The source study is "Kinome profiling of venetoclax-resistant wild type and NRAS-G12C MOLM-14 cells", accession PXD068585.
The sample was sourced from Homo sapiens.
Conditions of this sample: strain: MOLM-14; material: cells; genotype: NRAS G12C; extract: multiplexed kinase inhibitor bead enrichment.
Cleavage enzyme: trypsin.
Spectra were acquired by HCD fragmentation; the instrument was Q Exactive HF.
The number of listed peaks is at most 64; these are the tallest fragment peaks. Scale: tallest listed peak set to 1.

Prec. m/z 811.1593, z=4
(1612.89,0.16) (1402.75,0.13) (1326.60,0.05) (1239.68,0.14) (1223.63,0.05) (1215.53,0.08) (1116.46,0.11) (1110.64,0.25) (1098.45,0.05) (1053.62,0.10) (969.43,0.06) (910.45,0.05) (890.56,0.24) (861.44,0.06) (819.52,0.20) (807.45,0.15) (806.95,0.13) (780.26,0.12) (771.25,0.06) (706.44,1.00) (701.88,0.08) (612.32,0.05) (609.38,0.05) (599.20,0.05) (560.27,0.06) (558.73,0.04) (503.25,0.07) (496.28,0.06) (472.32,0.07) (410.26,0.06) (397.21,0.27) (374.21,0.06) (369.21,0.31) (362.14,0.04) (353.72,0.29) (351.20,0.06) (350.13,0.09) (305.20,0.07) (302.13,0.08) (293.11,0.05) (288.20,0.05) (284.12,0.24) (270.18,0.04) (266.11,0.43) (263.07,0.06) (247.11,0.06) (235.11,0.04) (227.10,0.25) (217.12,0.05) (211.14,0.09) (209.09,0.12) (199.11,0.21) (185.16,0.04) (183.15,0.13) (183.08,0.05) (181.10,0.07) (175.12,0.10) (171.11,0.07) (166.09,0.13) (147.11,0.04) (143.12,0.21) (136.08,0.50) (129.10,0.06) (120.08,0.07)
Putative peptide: [+42.0106]-TTGIVM[+15.9949]DSGDGVTHTVPIYEGYALPHAILR, speculative, 35%; else none of these, fair, 65%
Precursor neutral mass: 3240.608 Da
What each peak is:
* 136.08 = imm(Y)
* 143.12 = int. GI-CO
* 171.11 = int. GI
* 175.12 = y1
* 183.15 = int. PI-CO
* 211.14 = int. PI
* 217.12 = a2
* 227.10 = b2-H2O
* 235.11 = int. YA
* 247.11 = int. VM[+15.9949]
* 263.07 = int. M[+15.9949]D
* 270.18 = int. GIV
* 284.12 = b3-H2O
* 288.20 = y2
* 293.11 = int. YE
* 302.13 = b3
* 305.20 = y5(2+)
* 350.13 = int. YEG
* 353.72 = y6(2+)
* 362.14 = int. VM[+15.9949]D
* 374.21 = int. PIY
* 397.21 = b4-H2O
* 410.26 = y7(2+)
* 472.32 = y4
* 496.28 = b5-H2O
* 503.25 = int. PIYE
* 560.27 = int. PIYEG
* 609.38 = y5
* 701.88 = y12(2+)
* 706.44 = y6
* 806.95 = y14(2+)
* 807.45 = y14(2+) 13C
* 819.52 = y7
* 890.56 = y8
* 1053.62 = y9
* 1110.64 = y10
* 1239.68 = y11
* 1402.75 = y12
* 1612.89 = y14